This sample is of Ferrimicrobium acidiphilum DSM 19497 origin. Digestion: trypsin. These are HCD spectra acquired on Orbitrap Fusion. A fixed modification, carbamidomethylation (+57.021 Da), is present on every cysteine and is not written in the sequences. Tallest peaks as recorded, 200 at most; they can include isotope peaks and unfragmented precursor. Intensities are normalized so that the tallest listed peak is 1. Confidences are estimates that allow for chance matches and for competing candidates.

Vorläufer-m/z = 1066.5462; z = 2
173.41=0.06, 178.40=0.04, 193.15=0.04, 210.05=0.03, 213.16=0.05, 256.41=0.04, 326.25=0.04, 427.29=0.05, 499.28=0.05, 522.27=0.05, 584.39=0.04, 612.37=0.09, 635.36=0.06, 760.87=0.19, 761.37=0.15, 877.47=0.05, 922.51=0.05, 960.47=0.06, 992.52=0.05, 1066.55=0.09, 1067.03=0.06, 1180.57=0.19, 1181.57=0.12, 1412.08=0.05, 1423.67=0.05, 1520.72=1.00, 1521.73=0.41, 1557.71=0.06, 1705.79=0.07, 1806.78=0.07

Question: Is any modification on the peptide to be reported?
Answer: The answer is no.

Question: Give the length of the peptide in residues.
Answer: Residues: 19.

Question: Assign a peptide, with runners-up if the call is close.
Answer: LVLTGQPGWGMDELLAEFR
Confidence: 99%

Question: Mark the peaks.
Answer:
213.16 b(2)
326.25 b(3)
427.29 b(4)
522.27 y(4)
612.37 b(6)
635.36 y(5)
760.87 y(13) 2+
761.37 y(13) 2+ iso1
877.47 y(7)
960.47 y(17) 2+
992.52 b(10)-NH3
1066.55 precursor 2+
1180.57 y(10)
1181.57 y(10) iso1
1423.67 y(12)
1520.72 y(13)
1521.73 y(13) iso1
1705.79 y(15)

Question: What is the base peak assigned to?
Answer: m/z 1520.72 is identified as y(13), representing the last 13 residues (PGWGMDELLAEFR), charge 1+.

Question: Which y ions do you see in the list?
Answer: y4, y5, y7, y10, y12, y13, y15 and y17.